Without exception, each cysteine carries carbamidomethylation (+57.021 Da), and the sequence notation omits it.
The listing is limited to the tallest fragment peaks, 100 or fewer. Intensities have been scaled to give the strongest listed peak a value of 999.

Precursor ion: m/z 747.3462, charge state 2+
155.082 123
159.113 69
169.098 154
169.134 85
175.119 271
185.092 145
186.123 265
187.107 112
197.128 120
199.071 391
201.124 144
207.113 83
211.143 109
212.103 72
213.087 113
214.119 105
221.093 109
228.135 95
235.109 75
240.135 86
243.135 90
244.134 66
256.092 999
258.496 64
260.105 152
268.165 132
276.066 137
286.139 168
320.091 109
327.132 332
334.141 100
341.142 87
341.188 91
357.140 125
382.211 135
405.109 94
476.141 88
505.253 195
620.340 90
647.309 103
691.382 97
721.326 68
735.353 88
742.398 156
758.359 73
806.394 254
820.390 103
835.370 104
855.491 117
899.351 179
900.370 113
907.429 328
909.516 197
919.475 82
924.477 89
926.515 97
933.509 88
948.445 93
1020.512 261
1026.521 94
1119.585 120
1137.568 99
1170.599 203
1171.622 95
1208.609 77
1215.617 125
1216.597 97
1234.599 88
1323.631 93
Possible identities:
  VCDEAIANWM[Oxidation]LR [90%]
Calculated monoisotopic mass: 1492.6803 Da
Precursor error: -1.6 ppm
Backbone bonds with an ion: 5 of 11
From protein: Uncharacterized protein (Rmet_2240, Q1LL57)
Residues: 108-119
Protein's organism: Cupriavidus metallidurans
Observed mass: 1492.678 Da
Order not fixed by the main ion series: V1-C2, D3-A5, N8-L11
What each peak is: 175.119 y1, 260.105 b2, 735.353 y5, 742.398 y6-64, 806.394 y6, 919.475 y7, 926.515 y8-64, 1216.597 y10-18, 1234.599 y10

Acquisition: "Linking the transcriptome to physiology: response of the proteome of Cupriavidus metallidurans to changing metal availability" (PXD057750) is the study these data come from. The sample originates from Cupriavidus metallidurans CH34. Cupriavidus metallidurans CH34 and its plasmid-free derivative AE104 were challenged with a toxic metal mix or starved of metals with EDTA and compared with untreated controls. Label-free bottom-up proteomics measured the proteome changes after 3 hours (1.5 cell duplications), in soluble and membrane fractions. Sample conditions: medium: Tris-buffered mineral salt medium with sodium gluconate. Digestion was done with trypsin. The mass spectrometer used was Orbitrap Exploris 480, with HCD as the fragmentation method.